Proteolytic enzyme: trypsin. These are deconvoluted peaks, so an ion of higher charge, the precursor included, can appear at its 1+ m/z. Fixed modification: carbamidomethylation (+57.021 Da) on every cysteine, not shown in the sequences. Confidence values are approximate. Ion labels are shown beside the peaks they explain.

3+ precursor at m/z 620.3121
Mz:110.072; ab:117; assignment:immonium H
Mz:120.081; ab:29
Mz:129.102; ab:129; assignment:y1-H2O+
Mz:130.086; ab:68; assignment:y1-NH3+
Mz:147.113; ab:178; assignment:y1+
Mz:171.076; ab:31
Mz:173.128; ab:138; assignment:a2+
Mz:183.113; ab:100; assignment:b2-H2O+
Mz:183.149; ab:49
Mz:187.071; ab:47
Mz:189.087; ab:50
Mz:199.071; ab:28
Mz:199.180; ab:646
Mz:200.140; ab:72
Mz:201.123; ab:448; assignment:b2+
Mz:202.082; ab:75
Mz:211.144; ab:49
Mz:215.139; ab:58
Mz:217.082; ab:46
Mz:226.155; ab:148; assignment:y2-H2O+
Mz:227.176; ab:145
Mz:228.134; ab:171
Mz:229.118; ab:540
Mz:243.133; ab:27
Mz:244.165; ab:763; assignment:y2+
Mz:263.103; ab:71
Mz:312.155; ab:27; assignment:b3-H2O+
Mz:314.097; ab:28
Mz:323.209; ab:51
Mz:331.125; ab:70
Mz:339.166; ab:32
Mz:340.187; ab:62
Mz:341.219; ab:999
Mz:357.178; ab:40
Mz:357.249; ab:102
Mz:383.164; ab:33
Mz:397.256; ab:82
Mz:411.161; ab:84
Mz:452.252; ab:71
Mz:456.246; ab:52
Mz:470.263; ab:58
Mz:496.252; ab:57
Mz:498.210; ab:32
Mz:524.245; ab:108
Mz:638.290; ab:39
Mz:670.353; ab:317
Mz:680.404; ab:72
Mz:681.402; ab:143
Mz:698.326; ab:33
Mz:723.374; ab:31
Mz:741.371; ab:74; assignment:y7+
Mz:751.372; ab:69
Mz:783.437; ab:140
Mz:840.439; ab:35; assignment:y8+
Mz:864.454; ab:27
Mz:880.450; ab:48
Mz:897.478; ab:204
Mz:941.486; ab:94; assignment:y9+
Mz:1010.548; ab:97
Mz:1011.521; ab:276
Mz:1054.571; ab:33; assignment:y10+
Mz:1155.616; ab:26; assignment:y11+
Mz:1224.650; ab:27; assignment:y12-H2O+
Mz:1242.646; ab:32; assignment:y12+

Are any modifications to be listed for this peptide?
None.

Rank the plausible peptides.
1) LSEGETSTITVGHTAMPK | very high

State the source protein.
SFRICE_023336 (SFRICE_023336, A0A2H1WRD4, Spodoptera frugiperda), residues 254 to 271 (not unique: other genes encoding it, 1).

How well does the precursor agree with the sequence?
The theoretical m/z is 620.3120, which gives an error of +0.1 ppm.

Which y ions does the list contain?
y1, y2, y7, y8, y9, y10, y11 and y12.

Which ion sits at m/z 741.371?
Identity of m/z 741.371: y7+ - the last 7 residues (GHTAMPK), charge 1+.